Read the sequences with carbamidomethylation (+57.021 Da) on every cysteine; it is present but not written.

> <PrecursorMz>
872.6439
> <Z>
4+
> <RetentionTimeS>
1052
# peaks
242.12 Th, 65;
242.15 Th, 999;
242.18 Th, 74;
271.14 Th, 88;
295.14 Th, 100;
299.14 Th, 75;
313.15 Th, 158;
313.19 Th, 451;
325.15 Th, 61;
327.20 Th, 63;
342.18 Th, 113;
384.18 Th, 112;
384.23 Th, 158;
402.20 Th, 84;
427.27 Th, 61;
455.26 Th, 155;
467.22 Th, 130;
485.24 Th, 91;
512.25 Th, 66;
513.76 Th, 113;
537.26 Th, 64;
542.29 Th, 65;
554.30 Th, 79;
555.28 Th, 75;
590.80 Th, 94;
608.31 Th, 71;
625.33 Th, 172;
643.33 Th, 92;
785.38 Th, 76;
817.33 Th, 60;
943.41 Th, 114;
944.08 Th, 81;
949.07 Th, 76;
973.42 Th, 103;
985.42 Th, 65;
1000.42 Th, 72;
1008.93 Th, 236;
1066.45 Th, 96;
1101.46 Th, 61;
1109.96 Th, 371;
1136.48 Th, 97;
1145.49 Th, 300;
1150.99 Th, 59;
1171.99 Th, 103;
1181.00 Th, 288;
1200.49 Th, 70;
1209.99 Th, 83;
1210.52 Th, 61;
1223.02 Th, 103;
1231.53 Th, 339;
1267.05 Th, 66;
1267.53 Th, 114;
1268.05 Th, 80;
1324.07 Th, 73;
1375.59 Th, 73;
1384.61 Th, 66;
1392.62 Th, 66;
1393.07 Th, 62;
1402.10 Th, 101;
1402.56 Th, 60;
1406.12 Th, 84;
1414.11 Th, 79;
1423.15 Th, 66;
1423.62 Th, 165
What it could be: unidentified

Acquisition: In terms of species, the sample is from Homo sapiens. enzyme=trypsin. MS/MS on Orbitrap Exploris 480, fragmentation by HCD.